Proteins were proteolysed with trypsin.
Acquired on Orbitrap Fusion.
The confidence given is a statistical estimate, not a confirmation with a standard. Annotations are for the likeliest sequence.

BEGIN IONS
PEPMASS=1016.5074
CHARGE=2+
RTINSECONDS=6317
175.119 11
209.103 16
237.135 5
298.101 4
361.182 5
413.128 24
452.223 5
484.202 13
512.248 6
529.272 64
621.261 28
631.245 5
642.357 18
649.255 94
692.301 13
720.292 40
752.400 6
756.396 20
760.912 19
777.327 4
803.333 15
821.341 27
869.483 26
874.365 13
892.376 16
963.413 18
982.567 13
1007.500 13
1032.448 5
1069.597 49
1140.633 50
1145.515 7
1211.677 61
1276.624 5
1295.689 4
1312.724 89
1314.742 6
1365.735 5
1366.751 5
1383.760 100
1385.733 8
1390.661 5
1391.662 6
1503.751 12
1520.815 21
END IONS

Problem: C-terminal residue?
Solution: R, arginine.

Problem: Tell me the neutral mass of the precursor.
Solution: 2031.000 Da, i.e. (m/z − 1.00728) × 2.

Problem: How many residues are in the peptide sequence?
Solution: Its length is 20 residues.

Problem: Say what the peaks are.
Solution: 1383.760 y14 | 649.255 b6 | 1312.724 y13 | 529.272 y5 | 1211.677 y12 | 1140.633 y11 | 1069.597 y10 | 720.292 b7 | 621.261 a6 | 821.341 b8 | 869.483 y8 | 413.128 b4 | 1520.815 y15 | 756.396 y7 | 760.912 y15++ | 963.413 b10 | 642.357 y6 | 209.103 internal HA | 892.376 b9 | 803.333 b8-H2O | 874.365 b9-H2O | 982.567 y9 | 1007.500 parent-H2O++ | 692.301 a7 | 1503.751 b15 | 175.119 y1 | 1145.515 b12-H2O | 752.400 y15-NH3++ | 1391.662 b14 M+1 | 512.248 y5-NH3 | 1390.661 b14 | 237.135 internal VH | 361.182 y3 | 1032.448 b11-H2O | 631.245 b6-H2O | 1365.735 y14-H2O | 1276.624 b13 | 298.101 b3 | 1295.689 y13-NH3

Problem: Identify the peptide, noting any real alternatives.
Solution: [Gln->pyro-Glu]-QGEDVHATAASLLNLPAGER
Posterior probability: 99%
Could also be: none close

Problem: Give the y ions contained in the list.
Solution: y1, y3, y5, y6, y7, y8, y9, y10, y11, y12, y13, y14 and y15.

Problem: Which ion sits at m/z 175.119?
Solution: That's y1 at m/z 175.119, in other words the last residue (R), charge 1+.